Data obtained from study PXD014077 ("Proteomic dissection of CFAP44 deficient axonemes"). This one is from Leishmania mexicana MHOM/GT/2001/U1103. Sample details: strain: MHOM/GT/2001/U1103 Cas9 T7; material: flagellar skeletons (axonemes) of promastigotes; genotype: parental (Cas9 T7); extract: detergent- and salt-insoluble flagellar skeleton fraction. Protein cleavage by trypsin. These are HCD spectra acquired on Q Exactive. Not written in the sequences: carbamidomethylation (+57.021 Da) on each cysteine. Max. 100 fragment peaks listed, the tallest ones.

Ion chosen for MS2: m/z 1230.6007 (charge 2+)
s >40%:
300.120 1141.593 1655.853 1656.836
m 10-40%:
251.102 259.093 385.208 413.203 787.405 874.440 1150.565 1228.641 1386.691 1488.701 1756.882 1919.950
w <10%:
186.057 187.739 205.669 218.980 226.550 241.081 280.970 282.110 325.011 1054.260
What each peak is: 787.41: y9, 874.44: y10 +S, 1141.59: y13 +PGL, 1228.64: y14 +S, 1386.69: y16 +GT, 1655.85: y19 +PAT, 1756.88: y20 +T, 1919.95: y21 +Y, 282.11: internal PSD-18, 300.12: internal PSD, 413.20: internal PSDI
Putative peptide: GAPSDIYTPATGTSPGLSPAAGSAASR (prob. 0.90)
Chemical formula: C104H166N30O39
Matched intensity: 59%
Cleavages seen: 8 of 26
Source protein: Actin-like protein (LMXM_13_0950, E9APB9)
Location: 230-256
Taxon: Leishmania mexicana
Residues the ladder does not order: G1-I6, P9-T11, G12-T13, P15-L17, P19-R27